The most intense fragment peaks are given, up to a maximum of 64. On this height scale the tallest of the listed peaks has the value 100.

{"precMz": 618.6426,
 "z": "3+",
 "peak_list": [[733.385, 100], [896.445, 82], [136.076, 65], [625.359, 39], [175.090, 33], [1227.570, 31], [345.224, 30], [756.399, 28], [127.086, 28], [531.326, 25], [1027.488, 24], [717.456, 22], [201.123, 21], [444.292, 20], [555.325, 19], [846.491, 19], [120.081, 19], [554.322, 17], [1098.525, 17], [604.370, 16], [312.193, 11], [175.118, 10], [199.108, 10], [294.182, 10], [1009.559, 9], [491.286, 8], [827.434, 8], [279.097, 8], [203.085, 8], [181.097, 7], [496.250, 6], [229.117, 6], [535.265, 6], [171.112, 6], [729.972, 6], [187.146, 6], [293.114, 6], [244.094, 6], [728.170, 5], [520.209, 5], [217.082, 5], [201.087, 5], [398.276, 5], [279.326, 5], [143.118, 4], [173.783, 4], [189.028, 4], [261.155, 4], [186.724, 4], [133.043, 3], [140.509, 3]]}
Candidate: AMPTLIEAMYDSSVAVR, 99%
Calculated mass: 1852.9063 Da
Bonds covered: 10 of 16
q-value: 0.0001
Measured neutral mass: 1852.906 Da
Order not fixed by the main ion series: A1-M2, P3-I6, D11-S12, A15-V16
Peak annotations:
  175.118 y1
  345.224 y3
  444.292 y4
  531.326 y5
  733.385 y7
  896.445 y8
  1027.488 y9
  1098.525 y10
  1227.570 y11
  203.085 b2
  756.399 b7
  827.434 b8
  175.090 a2
  143.118 VA-CO internal
  171.112 VA internal
  181.097 PT-H2O internal
  199.108 PT internal
  201.087 EA internal
  279.097 YD internal
  294.182 PTL-H2O internal
  312.193 PTL internal
  554.322 PTLIE internal
  625.359 PTLIEA internal
  136.076 imm Y

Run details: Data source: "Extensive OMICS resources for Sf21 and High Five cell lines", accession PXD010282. The study's record names Spodoptera frugiperda and Trichoplusia ni. Conditions of this sample: strain: High Five; material: cells; extract: tryptic peptides, high pH reversed-phase prefractionated; method: MaxQuant Andromeda peak list, HCD FTMS. The peptides result from digestion with trypsin. Note that fragments of known charge are reported as if singly charged.